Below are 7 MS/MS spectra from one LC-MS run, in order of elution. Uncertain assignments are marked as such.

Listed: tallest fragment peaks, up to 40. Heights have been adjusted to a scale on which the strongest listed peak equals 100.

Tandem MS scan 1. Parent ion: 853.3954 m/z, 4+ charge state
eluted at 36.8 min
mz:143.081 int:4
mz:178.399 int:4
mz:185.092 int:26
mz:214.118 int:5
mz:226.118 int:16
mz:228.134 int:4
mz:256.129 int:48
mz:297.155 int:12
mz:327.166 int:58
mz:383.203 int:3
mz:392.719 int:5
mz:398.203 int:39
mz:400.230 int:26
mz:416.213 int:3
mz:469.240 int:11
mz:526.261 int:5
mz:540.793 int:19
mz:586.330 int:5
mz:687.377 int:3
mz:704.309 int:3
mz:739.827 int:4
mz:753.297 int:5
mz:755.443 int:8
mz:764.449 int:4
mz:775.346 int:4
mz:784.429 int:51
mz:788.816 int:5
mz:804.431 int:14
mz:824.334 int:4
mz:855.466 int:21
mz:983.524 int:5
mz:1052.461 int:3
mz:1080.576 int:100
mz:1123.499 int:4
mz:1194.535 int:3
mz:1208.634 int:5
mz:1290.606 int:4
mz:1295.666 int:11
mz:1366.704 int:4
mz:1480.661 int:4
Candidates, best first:
1. (ac)-AAAAAAGSGT(ph)PREEEGPAGEAAASQPQAPTSVPGAR (confidence 60%)
2. (ac)-AAAAAAGS(ph)GTPREEEGPAGEAAASQPQAPTSVPGAR (confidence 25%)
Protein match: DNA polymerase epsilon subunit 4 (POLE4, Q9NR33)
Peaks accounted for for the leading candidate: 1080.576 = y11 | 327.166 = b4 | 784.429 = y8 | 256.129 = b3 | 398.203 = b5 | 400.230 = y4 | 185.092 = b2 | 855.466 = y9 | 540.793 = y11(2+) | 226.118 = internal-QP | 297.155 = internal-PQA | 469.240 = b6 | 1295.666 = y13 | 1208.634 = y12 | 983.524 = y10 | 214.118 = internal-AAA | 392.719 = y8(2+) | 586.330 = y6 | 526.261 = b7 | 1366.704 = y14 | 228.134 = a3 | 143.081 = internal-AA | 687.377 = y7 | 383.203 = y4-17

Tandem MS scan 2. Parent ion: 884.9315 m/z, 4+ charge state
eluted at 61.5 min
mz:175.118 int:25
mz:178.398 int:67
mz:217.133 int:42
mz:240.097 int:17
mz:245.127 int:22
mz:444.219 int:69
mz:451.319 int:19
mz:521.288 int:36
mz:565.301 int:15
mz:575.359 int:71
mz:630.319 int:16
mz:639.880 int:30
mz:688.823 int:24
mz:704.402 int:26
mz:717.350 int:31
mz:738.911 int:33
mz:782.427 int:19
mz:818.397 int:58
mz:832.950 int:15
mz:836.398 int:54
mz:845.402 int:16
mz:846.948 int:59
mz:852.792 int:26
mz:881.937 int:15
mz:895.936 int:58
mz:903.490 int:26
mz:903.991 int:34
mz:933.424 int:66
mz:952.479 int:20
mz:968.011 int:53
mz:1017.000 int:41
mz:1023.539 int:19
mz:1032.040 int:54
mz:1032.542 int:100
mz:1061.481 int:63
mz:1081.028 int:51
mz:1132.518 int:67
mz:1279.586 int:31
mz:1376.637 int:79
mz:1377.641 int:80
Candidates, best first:
1. (tmtpro)-SEPVK(tmtpro)EES(ph)SELEQPFAQDTSSVGPDR (confidence 90%)
2. (tmtpro)-SEPVK(tmtpro)EESS(ph)ELEQPFAQDTSSVGPDR (confidence 10%)
Chemical formula: C135[13C]14H237N34[15N]4O58P | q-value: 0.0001
Peaks accounted for for the leading candidate: 1032.542 = b13-98(2+) M+1 | 1377.641 = y13 M+1 | 1376.637 = y13 | 575.359 = b5(2+) | 444.219 = y4 | 1132.518 = y11 | 933.424 = y9 | 1061.481 = y10 | 846.948 = b10-98(2+) | 895.936 = b10(2+) | 818.397 = y8 | 1032.040 = b13-98(2+) | 968.011 = b12-98(2+) | 1081.028 = b13(2+) | 217.133 = internal-PF-28 | 1017.000 = b12(2+) | 521.288 = b2 | 903.991 = b11-98(2+) M+1 | 738.911 = b8-98(2+) | 717.350 = y7 | 1279.586 = y12 | 639.880 = b6(2+) | 704.402 = b7(2+) | 903.490 = b11-98(2+) | 175.118 = y1 | 688.823 = y13(2+) | 245.127 = internal-PF | 952.479 = b11(2+) | 782.427 = b9-98(2+) | 630.319 = y6

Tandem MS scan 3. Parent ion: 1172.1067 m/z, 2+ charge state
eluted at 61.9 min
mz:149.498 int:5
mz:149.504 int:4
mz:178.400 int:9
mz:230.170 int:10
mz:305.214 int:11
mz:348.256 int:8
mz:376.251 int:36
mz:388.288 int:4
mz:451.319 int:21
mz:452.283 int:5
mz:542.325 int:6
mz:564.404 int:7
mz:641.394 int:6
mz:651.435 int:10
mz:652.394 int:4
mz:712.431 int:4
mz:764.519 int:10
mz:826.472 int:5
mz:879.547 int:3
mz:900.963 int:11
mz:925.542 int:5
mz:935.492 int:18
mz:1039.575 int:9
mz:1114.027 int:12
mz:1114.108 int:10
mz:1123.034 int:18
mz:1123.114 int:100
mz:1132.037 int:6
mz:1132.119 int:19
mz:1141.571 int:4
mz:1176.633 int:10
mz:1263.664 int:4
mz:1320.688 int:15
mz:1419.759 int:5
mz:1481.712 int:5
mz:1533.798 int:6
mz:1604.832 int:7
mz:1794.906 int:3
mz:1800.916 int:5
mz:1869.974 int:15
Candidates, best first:
1. (tmtpro)-APS(ph)VANVGSHC(cam)DLSLK(tmtpro) (confidence 99%)
Chemical formula: C85[13C]14H166N23[15N]4O33PS | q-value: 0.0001 | Protein match: Filamin-A (FLNA, P21333)
Peaks accounted for: 1123.114 = parent-98(2+) | 376.251 = b1 | 451.319 = y1 | 935.492 = y15-98(2+) | 1869.974 = y15-98 | 1320.688 = y9 | 305.214 = cleaved tag | 764.519 = y4 | 651.435 = y3 | 1176.633 = y7 | 1039.575 = y6 | 348.256 = a1 | 564.404 = y2 | 1604.832 = y12 | 542.325 = b3-98 | 641.394 = b4-98 | 1533.798 = y11 | 925.542 = b7-98 | 1481.712 = b12-98 | 1419.759 = y10 | 826.472 = b6-98 | 712.431 = b5-98 | 1263.664 = y8 | 879.547 = y5 | 1794.906 = b15-98

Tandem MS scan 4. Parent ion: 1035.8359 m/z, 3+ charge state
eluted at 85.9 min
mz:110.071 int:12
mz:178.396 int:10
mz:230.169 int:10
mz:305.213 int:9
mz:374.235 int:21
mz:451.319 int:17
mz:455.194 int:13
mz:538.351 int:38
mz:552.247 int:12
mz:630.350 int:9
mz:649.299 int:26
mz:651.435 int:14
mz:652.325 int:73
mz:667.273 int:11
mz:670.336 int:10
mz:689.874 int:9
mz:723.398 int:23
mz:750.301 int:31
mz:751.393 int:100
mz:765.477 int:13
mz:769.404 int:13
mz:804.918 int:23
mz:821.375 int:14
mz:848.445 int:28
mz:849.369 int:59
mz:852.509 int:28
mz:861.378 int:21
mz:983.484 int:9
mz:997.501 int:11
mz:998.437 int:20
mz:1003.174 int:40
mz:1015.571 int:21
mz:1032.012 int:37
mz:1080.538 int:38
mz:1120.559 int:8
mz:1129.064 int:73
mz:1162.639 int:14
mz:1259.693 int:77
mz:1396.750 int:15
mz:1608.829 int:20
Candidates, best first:
1. (tmtpro)-S(ph)YDVPPPPMEPDHPFYSNISK(tmtpro) (confidence 99%)
Chemical formula: C127[13C]14H208N27[15N]4O43PS | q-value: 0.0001
Peaks accounted for: 751.393 = b4-98 | 1259.693 = y8 | 652.325 = b3-98 | 1129.064 = y17(2+) | 849.369 = b4 | 1003.174 = parent-98(3+) | 538.351 = y2 | 1080.538 = y16(2+) | 1032.012 = y15(2+) | 750.301 = b3 | 848.445 = b5-98 | 852.509 = y5 | 649.299 = internal-PPPPME | 804.918 = y11(2+) | 1015.571 = y6 | 374.235 = y4-18(2+) | 1608.829 = y11 | 451.319 = y1 | 1396.750 = y9 | 1162.639 = y7 | 821.375 = a4 | 651.435 = y3 | 765.477 = y4 | 455.194 = internal-PPME | 110.071 = immonium H | 552.247 = internal-PPPME | 667.273 = internal-PPMEPD | 689.874 = y9-18(2+) | 983.484 = y14(2+) | 630.350 = y8(2+) | 305.213 = cleaved tag | 1120.559 = y17-17(2+)

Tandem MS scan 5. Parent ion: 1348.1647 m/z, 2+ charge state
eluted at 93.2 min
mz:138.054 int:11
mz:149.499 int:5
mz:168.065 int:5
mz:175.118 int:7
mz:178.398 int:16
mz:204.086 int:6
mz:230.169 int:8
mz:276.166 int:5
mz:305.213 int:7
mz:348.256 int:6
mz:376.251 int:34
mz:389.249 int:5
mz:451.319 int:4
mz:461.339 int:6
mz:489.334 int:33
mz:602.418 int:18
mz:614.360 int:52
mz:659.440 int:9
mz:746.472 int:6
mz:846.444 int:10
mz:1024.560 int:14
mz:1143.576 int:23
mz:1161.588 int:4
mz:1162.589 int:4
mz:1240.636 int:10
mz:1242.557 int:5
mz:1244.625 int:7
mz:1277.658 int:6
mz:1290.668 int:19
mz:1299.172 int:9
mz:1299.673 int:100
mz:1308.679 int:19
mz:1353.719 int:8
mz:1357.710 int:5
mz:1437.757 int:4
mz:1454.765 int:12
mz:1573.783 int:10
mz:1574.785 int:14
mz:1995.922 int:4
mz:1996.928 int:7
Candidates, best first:
1. (tmtpro)-AILGSYDSELTPAEYS(ph)PQLTR (confidence 99%)
Chemical formula: C110[13C]7H185N26[15N]2O42P | Protein match: Mitotic spindle assembly checkpoint protein MAD1 (MAD1L1, Q9Y6D9)
Peaks accounted for: 614.360 = y5 | 376.251 = b1 | 489.334 = b2 | 1143.576 = y10-98 | 602.418 = b3 | 1024.560 = b7 | 1574.785 = y14-98 M+1 | 1454.765 = b11 | 846.444 = y7-98 | 1240.636 = b9 | 1573.783 = y14-98 | 1299.172 = parent-98(2+) | 659.440 = b4 | 1353.719 = b10 | 305.213 = cleaved tag | 1996.928 = y18-98 M+1 | 175.118 = y1 | 1244.625 = y11-98 | 348.256 = a1 | 461.339 = a2 | 746.472 = b5 | 276.166 = y2 | 389.249 = y3 | 1357.710 = y12-98 | 1995.922 = y18-98

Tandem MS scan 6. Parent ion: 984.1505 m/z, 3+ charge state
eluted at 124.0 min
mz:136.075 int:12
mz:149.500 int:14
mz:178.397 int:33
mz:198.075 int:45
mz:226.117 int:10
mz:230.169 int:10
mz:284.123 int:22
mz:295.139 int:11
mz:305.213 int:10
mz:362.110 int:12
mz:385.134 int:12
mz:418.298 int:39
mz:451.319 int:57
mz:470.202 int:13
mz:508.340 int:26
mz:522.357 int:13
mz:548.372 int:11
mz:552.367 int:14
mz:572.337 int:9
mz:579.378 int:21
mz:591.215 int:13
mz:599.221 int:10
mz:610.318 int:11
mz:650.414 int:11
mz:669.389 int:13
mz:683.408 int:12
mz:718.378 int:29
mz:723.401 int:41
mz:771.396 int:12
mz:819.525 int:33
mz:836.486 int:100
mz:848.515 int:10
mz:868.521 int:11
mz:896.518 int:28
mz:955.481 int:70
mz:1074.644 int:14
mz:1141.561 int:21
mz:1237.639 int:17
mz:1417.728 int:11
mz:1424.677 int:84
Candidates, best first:
1. (tmtpro)-IPSFFPS(ph)PEEPPS(ph)PSAPSIAK(tmtpro) (confidence 85%)
Chemical formula: C118[13C]14H204N24[15N]4O43P2 | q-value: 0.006 | Protein match: A-kinase anchor protein 13 (AKAP13, Q12802)
Peaks accounted for: 451.319 = y1 | 418.298 = b1 | 819.525 = y5 | 718.378 = y11(2+) | 896.518 = b5 | 1074.644 = y8 | 522.357 = y2 | 669.389 = y11-98(2+) | 362.110 = internal-PS(ph)P | 868.521 = a5 | 1417.728 = b10-98 | 305.213 = cleaved tag | 572.337 = y9-98(2+)

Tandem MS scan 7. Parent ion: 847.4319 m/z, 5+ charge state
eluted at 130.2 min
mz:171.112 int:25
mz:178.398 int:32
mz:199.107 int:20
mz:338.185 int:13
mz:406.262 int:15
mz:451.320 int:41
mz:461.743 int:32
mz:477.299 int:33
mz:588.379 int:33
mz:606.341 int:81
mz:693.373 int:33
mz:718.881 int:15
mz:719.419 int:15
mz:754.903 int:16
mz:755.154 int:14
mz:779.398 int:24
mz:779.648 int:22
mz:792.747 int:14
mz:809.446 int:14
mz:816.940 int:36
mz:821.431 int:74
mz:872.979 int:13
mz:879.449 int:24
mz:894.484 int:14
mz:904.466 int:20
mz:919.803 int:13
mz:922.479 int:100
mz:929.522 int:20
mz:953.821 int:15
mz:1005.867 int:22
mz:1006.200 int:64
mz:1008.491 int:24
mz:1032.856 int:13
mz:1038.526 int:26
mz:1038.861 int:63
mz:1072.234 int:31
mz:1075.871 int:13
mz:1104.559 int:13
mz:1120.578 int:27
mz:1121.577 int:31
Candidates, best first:
1. (tmtpro)-TAESQTPTPSATSFFSGK(tmtpro)S(ph)PVTTLLEC(cam)MHK(tmtpro) (confidence 60%)
2. (tmtpro)-TAESQTPTPS(ph)ATSFFSGK(tmtpro)SPVTTLLEC(cam)MHK(tmtpro) (confidence 10%)
3. (tmtpro)-TAESQTPTPSATS(ph)FFSGK(tmtpro)SPVTTLLEC(cam)MHK(tmtpro) (confidence 10%)
4. (tmtpro)-TAESQTPTPSATSFFS(ph)GK(tmtpro)SPVTTLLEC(cam)MHK(tmtpro) (confidence 10%)
Protein match: Double-stranded RNA-specific adenosine deaminase (ADAR, P55265)
Peaks accounted for for the leading candidate: 922.479 = b6 | 606.341 = b3 | 821.431 = b5 | 1038.861 = y22(3+) M+1 | 451.320 = y1 | 816.940 = y11(2+) | 588.379 = y2 | 693.373 = b4 | 477.299 = b2 | 1121.577 = y6 | 1120.578 = b8 | 1038.526 = y22(3+) | 171.112 = internal-TP-28 | 1008.491 = y5 | 879.449 = y4 | 199.107 = internal-TP | 904.466 = b6-18 | 719.419 = y3 | 718.881 = y9(2+) | 406.262 = b1 | 792.747 = y15(3+) | 894.484 = a6 | 1104.559 = y24(3+) | 919.803 = y18(3+)

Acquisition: In terms of species, the sample is from Homo sapiens. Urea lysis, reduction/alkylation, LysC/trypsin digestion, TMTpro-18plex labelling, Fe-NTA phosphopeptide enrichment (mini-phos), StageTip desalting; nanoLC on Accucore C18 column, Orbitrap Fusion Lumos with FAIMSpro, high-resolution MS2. Sample details: extract: phosphopeptide enrichment (Fe-NTA). Proteolysis was carried out with trypsin. MS/MS on Orbitrap Fusion Lumos, fragmentation by HCD.